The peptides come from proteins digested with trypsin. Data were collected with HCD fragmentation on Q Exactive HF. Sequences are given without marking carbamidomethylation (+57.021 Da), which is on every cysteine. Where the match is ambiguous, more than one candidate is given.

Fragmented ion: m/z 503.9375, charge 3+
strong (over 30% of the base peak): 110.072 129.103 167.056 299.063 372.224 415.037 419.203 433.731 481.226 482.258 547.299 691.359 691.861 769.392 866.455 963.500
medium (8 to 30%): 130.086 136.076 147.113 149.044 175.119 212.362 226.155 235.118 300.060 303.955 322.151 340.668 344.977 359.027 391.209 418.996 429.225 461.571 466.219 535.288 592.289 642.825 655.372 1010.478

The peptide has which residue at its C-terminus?
K, that is, lysine.

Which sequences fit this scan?
  KPPSHPPPHYPGAK	99%

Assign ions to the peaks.
- 147.113: y1
- 372.224: y4
- 535.288: y5
- 769.392: y7
- 866.455: y8
- 433.731: y8^2
- 963.500: y9
- 482.258: y9^2
- 642.825: y12^2
- 691.359: y13^2
- 226.155: b2
- 547.299: b5
- 129.103: y1-18
- 130.086: y1-17
- 235.118: int(HP)
- 322.151: int(PSH)
- 419.203: int(PPSH)
- 429.225: int(HPPP)
- 592.289: int(PPPHY)
- 110.072: imm(H)
- 136.076: imm(Y)
- 691.861: y13^2+i

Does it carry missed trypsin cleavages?
No missed sites.

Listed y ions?
y1, y4, y5, y7, y8, y9, y12 and y13.

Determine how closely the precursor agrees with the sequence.
Against the calculated m/z of 503.9369, the error is +1.2 ppm.

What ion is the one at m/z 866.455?
Peak m/z 866.455 -> y8: the last 8 residues (PPHYPGAK), charge 1+.